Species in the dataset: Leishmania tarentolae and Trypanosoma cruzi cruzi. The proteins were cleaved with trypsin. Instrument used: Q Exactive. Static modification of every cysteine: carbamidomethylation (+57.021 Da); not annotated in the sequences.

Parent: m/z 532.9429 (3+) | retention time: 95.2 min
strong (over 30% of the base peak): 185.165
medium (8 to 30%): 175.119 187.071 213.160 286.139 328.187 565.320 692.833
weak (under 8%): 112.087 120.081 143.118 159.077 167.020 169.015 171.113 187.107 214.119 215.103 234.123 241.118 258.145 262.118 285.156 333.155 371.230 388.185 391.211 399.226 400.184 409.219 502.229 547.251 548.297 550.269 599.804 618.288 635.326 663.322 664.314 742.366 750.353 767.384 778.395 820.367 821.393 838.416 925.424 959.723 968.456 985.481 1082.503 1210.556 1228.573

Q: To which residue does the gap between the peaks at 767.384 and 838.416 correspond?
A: Difference 71.032, in line with alanine (A) (residue mass 71.037).

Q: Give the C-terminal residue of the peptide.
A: R, arginine.

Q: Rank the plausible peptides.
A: LVDAVNFASDAYRR, near certain

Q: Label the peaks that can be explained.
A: y1+ = 175.119 | y4+ = 565.320 | y6+ = 767.384 | y7+ = 838.416 | y8+ = 985.481 | y9++ = 550.269 | y10++ = 599.804 | y11++ = 635.326 | y12++ = 692.833 | y13++ = 742.366 | b2+ = 213.160 | b3+ = 328.187 | b4+ = 399.226 | y4-NH3+ = 548.297 | y5-NH3+ = 663.322 | y6-NH3+ = 750.353 | y7-NH3+ = 821.393 | y8-NH3+ = 968.456 | y9-NH3+ = 1082.503 | a2+ = 185.165 | a4+ = 371.230 | int(AV-CO) = 143.118 | int(AS) = 159.077 | int(AV) = 171.113 | int(DA) = 187.071 | int(VD-CO) = 187.107 | int(VN) = 214.119 | int(VD) = 215.103 | int(NF-CO) = 234.123 | int(NF) = 262.118 | int(AVN) = 285.156 | int(VDA) = 286.139 | int(NFA) = 333.155 | int(AYR) = 391.211 | int(DAVN) = 400.184 | immonium R-NH3 = 112.087 | immonium F = 120.081

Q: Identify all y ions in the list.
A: y1, y4, y6, y7, y8, y9, y10, y11, y12 and y13.

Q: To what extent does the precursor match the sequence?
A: The theoretical value, m/z 532.9425, yields a relative error of +0.8 ppm.